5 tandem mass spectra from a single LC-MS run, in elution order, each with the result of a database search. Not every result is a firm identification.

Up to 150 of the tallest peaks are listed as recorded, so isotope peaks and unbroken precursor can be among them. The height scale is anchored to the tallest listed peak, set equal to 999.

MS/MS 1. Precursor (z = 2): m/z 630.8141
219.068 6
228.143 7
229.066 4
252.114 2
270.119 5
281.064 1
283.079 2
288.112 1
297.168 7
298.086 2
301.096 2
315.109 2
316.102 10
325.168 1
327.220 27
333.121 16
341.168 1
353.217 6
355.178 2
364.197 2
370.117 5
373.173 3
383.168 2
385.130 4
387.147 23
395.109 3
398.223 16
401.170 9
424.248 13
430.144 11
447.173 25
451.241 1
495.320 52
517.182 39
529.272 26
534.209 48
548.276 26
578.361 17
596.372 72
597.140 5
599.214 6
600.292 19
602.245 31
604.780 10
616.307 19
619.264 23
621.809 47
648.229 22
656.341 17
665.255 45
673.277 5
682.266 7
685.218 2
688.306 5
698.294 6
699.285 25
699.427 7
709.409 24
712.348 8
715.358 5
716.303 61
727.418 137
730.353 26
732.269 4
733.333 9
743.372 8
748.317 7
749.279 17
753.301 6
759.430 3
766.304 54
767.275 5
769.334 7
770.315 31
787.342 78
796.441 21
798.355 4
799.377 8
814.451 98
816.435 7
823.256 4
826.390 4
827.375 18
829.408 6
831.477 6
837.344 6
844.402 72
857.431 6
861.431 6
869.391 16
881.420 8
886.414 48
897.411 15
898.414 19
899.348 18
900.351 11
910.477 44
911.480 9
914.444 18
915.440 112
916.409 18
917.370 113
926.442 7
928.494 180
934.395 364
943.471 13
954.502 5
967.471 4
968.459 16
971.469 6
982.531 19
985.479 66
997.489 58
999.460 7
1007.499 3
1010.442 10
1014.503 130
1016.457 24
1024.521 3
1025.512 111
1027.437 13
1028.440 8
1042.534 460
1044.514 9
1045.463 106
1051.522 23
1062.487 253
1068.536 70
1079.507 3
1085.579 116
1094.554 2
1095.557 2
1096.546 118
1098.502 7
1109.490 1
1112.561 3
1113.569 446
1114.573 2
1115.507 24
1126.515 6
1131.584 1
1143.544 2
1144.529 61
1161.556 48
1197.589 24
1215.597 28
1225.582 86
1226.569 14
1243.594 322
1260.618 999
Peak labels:
ion	m/z
int. MSN-H2O	315.109
int. MSN	333.121
y5-NH3	517.182
y5	534.209
b11-H2O 2+	548.276
b6-H2O	578.361
b6	596.372
prec-H2O 2+	621.809
y6-NH3	648.229
y6	665.255
b7-H2O	709.409
b7	727.418
y7-NH3	749.279
y7	766.304
b8-H2O	796.441
b8	814.451
y8	837.344
b9-H2O	910.477
b9-H2O isotope	911.480
y9-NH3	917.370
b9	928.494
y9	934.395
b10-H2O	1024.521
b10-NH3	1025.512
b10	1042.534
y10-NH3	1045.463
y10	1062.487
a11	1085.579
b11-NH3	1096.546
b11	1113.569
b11 isotope	1114.573
y11-H2O	1143.544
y11-NH3	1144.529
y11	1161.556
prec	1260.618
Call: VVKPATMSNNAE [firm]
Calculated monoisotopic mass: 1259.6180 Da
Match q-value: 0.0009
Measured neutral mass: 1259.614 Da

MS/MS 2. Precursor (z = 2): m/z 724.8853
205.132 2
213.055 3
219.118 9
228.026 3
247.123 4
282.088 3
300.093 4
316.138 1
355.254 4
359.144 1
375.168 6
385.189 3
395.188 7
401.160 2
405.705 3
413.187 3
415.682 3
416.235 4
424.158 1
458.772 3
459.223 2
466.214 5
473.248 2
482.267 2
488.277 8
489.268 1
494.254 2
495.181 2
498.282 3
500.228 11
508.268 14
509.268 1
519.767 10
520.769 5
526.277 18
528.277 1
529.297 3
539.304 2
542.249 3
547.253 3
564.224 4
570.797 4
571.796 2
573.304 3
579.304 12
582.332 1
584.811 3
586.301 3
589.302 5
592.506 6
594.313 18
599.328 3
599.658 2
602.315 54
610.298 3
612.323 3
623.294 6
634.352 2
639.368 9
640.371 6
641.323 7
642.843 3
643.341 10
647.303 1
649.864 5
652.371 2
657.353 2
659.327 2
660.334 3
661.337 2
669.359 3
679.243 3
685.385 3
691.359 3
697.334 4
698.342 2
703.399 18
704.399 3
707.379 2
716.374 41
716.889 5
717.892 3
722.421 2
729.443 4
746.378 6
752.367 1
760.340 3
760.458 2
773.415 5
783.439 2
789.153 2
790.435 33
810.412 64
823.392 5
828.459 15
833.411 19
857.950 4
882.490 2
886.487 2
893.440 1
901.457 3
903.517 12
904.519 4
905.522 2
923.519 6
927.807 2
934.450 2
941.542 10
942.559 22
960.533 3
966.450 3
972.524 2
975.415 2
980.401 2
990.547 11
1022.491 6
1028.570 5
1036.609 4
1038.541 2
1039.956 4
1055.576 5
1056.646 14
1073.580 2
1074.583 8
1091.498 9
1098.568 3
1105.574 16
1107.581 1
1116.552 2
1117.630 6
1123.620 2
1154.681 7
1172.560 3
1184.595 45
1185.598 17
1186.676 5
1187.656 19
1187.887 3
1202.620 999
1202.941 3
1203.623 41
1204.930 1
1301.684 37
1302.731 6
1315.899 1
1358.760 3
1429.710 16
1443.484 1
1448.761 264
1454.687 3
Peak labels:
ion	m/z
b4	459.223
y4	488.277
b6-H2O	641.323
b12-NH3 2+	642.843
b6	659.327
y6-H2O	685.385
y6	703.399
y6 isotope	704.399
prec-NH3 2+	716.374
b7	746.378
y7-NH3	773.415
y7	790.435
b8	833.411
y8-NH3	886.487
y8	903.517
y8 isotope	904.519
y8 2nd isotope	905.522
y9-H2O	972.524
y9	990.547
b10	1074.583
y10	1105.574
y11-H2O	1184.595
y11-H2O isotope	1185.598
b11	1187.656
y11	1202.620
y11 isotope	1203.623
b12	1301.684
prec	1448.761
Call: FVPDSLSSKILNE [firm]
Calculated monoisotopic mass: 1447.7559 Da
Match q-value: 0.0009
Measured neutral mass: 1447.756 Da

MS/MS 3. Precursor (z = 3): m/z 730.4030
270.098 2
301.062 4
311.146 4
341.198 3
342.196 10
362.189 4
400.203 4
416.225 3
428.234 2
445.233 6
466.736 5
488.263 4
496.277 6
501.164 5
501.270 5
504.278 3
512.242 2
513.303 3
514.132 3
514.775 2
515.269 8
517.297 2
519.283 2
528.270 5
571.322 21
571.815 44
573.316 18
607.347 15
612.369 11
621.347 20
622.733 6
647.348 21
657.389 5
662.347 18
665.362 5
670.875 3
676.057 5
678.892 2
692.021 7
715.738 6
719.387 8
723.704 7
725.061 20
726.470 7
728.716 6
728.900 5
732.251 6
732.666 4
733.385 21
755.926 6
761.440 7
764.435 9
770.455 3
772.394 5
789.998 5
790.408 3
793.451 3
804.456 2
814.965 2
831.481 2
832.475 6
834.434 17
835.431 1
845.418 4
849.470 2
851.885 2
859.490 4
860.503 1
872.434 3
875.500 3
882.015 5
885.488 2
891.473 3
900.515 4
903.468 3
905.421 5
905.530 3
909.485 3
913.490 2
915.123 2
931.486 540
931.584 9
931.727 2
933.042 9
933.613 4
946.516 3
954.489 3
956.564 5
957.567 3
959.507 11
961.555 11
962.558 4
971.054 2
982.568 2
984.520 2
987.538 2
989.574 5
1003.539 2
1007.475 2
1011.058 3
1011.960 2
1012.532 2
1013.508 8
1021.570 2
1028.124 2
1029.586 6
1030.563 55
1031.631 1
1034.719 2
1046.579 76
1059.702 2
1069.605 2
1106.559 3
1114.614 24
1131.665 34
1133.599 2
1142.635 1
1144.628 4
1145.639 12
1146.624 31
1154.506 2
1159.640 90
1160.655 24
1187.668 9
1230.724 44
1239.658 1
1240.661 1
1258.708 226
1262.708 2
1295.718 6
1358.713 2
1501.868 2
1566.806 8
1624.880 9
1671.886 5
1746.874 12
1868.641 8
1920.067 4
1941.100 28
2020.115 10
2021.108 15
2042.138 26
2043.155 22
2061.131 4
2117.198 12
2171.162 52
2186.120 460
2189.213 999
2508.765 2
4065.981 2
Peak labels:
ion	m/z
y3	362.189
y4-NH3	501.270
b10-H2O 2+	514.775
b10-NH3 2+	515.269
b11-H2O 2+	571.322
b11-NH3 2+	571.815
b12-NH3 2+	621.347
b6	647.348
y6	662.347
y13-H2O 2+	670.875
y7	733.385
b15-NH3 2+	755.926
b15 2+	764.435
b8	831.481
y8	834.434
y8 isotope	835.431
y17 2+	885.488
y9-H2O	913.490
y9	931.486
b19 2+	971.054
y10-H2O	1012.532
b20 2+	1021.570
y10	1030.563
b10	1046.579
b11-NH3	1142.635
b11	1159.640
a12	1230.724
b12	1258.708
y13	1358.713
b17	1671.886
b19	1941.100
b20	2042.138
b20 isotope	2043.155
y19	2061.131
Call: GAKYNILANTLVPTAGSRLTE [good]
Calculated monoisotopic mass: 2188.1852 Da
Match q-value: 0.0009
Measured neutral mass: 2188.187 Da

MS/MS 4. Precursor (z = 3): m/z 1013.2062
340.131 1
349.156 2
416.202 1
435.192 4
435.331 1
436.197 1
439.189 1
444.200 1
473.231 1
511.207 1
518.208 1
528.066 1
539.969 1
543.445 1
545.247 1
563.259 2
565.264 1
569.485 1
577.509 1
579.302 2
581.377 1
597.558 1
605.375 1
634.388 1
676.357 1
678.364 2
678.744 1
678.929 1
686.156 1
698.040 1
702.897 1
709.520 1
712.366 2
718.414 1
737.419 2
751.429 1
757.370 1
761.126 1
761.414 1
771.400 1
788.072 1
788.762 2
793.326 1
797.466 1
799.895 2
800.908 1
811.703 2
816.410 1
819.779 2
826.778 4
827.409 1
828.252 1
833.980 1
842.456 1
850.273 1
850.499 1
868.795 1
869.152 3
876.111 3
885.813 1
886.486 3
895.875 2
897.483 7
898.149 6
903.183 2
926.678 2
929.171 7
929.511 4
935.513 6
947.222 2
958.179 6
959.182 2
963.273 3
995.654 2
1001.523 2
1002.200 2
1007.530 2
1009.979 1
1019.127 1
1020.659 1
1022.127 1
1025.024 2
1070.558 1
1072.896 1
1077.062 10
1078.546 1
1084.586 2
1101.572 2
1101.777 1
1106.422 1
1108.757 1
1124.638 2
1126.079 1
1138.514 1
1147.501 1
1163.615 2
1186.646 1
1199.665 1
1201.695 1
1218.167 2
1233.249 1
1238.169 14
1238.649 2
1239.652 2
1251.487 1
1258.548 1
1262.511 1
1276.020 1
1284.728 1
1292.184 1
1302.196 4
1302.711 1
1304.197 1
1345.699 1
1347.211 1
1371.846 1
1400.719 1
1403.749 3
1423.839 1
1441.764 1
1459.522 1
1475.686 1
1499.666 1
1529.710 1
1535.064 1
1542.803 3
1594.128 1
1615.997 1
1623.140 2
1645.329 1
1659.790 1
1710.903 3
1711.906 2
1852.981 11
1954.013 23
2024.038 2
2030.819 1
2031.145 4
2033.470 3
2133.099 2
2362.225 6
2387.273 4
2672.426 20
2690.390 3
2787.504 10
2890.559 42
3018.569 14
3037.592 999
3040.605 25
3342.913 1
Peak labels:
ion	m/z
y5-H2O	545.247
y5	563.259
b11 2+	579.302
y6	676.357
y8	886.486
prec-NH3 3+	1007.530
y10	1084.586
b24 2+	1238.169
y12-H2O	1238.649
y12-NH3	1239.652
b25 2+	1302.196
b26 2+	1345.699
b13	1403.749
b16	1710.903
b16 isotope	1711.906
b18	1852.981
b19	1954.013
b23	2362.225
b26-H2O	2672.426
b26	2690.390
b28	2890.559
prec	3037.592
Call: ATRDIKSGDNVFVHGIAATPTPLLQSLSE [tentative]
Measured neutral mass: 3036.597 Da

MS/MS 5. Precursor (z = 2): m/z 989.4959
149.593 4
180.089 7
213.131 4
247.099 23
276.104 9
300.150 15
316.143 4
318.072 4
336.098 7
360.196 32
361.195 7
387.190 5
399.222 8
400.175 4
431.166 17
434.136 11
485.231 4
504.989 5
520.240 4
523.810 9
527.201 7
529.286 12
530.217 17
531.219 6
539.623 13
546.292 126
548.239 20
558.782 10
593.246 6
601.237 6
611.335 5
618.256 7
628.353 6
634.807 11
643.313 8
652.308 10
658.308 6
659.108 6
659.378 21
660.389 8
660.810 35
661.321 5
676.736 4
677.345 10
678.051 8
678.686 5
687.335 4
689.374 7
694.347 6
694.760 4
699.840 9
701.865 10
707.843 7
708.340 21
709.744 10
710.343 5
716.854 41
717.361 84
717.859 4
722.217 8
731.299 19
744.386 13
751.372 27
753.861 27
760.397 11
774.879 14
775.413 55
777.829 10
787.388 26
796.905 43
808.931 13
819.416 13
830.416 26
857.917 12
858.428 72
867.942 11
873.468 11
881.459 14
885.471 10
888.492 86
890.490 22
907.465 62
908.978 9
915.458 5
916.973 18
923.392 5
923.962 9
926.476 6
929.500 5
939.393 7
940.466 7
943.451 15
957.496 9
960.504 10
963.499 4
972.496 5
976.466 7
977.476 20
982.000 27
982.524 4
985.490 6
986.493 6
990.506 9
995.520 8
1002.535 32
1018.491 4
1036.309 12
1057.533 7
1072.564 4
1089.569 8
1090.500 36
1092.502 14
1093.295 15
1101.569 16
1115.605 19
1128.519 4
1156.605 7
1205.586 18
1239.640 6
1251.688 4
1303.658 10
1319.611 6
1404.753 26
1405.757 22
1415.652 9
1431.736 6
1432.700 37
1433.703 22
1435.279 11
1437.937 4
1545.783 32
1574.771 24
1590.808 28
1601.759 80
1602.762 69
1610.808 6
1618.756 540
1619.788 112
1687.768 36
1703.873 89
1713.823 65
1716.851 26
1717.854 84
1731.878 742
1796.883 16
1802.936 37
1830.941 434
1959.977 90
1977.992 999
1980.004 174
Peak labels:
ion	m/z
y4	546.292
b5	548.239
y5	659.378
b13-H2O 2+	707.843
b13-NH3 2+	708.340
b13 2+	716.854
b7	775.413
b15-NH3 2+	857.917
b8	888.492
b16-NH3 2+	907.465
y8	976.466
b9-NH3	985.490
b9-NH3 isotope	986.493
b9	1002.535
b10	1089.569
y9	1090.500
b12	1319.611
b13-NH3	1415.652
b13	1432.700
b13 isotope	1433.703
b14-NH3	1601.759
b14-NH3 isotope	1602.762
b14	1618.756
a15	1703.873
b15	1731.878
a16	1802.936
b16	1830.941
prec	1977.992
Call: ANFQSKVINSDDIWIVE [firm]
Calculated monoisotopic mass: 1976.9844 Da
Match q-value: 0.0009
Measured neutral mass: 1976.977 Da

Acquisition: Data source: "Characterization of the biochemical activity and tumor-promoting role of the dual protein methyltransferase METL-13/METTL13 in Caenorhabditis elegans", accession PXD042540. The biological source of the sample is Caenorhabditis elegans. The study tests whether the C. elegans METTL13 ortholog METL-13 methylates elongation factor EEF-1A at the N-terminal G2 and at K55, as the human enzyme does. EEF-1A was enriched from wild-type and metl-13(tm6870) mutant worm extracts, and its methylation was measured by LC-MS/MS. Protein digestion was performed with Glu-C.